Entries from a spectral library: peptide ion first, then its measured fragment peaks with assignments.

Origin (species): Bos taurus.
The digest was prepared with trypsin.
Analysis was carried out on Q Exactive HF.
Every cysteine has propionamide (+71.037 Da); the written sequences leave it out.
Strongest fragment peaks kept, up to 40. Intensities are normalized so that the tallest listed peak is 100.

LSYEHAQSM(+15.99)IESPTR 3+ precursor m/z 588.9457
(129.102,78%)
(136.075,49%) "immonium Y"
(159.076,45%)
(169.097,30%)
(173.128,48%) "a2+"
(175.119,100%) "y1+"
(201.123,36%) "b2+"
(212.965,93%)
(217.082,28%)
(225.096,25%)
(227.176,22%)
(230.113,32%)
(260.196,28%)
(261.157,25%)
(286.101,36%)
(303.572,27%)
(304.114,34%)
(321.158,32%)
(373.216,39%) "y3+"
(398.170,27%)
(425.559,28%)
(460.249,65%) "y4+"
(540.257,23%)
(571.271,36%)
(579.272,28%)
(636.800,53%) "y11++"
(683.305,24%) "b6-H2O+"
(701.320,32%) "b6+"
(702.377,65%) "y6+"
(751.351,29%)
(760.382,46%)
(818.382,39%)
(819.408,36%)
(826.371,51%) "y14++"
(873.452,39%)
(902.503,26%)
(1002.514,36%)
Assignment confidence: confident, 99%

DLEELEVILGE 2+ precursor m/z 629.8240
(102.055,20%) "immonium E"
(110.071,25%)
(120.081,81%)
(129.102,31%)
(130.050,20%) "y1-H2O+"
(136.076,29%)
(143.118,24%) "int LG-CO"
(147.113,14%)
(148.060,65%) "y1+"
(157.134,33%)
(159.077,15%)
(170.045,25%)
(171.113,27%) "int LG"
(175.118,20%)
(185.129,18%)
(185.165,9%)
(187.071,27%) "y2-H2O+"
(199.180,16%) "int IL-CO"
(201.124,39%) "a2+"
(205.082,100%) "y2+"
(207.113,16%)
(212.971,22%)
(227.175,13%) "int IL"
(229.118,23%) "b2+"
(243.134,14%) "int LE"
(259.094,10%) "int EE"
(318.166,34%) "y3+"
(342.202,18%) "int LEV"
(358.161,12%) "b3+"
(372.178,16%) "int LEE"
(451.226,15%)
(487.202,21%) "b4+"
(547.902,10%)
(565.909,16%)
(600.285,19%) "b5+"
(727.377,16%)
(729.332,22%) "b6+"
(828.397,19%) "b7+"
(913.441,26%)
(984.487,13%)
Assignment confidence: confident, 99%